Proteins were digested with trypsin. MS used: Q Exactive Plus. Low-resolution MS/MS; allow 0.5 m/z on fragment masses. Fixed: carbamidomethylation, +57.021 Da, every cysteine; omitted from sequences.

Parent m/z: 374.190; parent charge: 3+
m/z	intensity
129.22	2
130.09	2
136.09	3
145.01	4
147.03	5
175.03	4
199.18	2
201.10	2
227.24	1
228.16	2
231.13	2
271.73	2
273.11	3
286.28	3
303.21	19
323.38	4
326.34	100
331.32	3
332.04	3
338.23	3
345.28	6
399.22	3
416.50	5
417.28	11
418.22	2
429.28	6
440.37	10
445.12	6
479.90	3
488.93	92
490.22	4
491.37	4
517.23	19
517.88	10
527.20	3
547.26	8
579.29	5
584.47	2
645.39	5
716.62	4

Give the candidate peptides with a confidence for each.
#1 SGPYHYQLR - 0.99

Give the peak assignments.
326.34 → y7³⁺
488.93 → y7²⁺
517.23 → y8²⁺
417.28 → b7²⁺
440.37 → y6²⁺
579.29 → y4
175.03 → y1
145.01 → b2
136.09 → immonium Y
399.22 → y3-NH3
271.73 → b5²⁺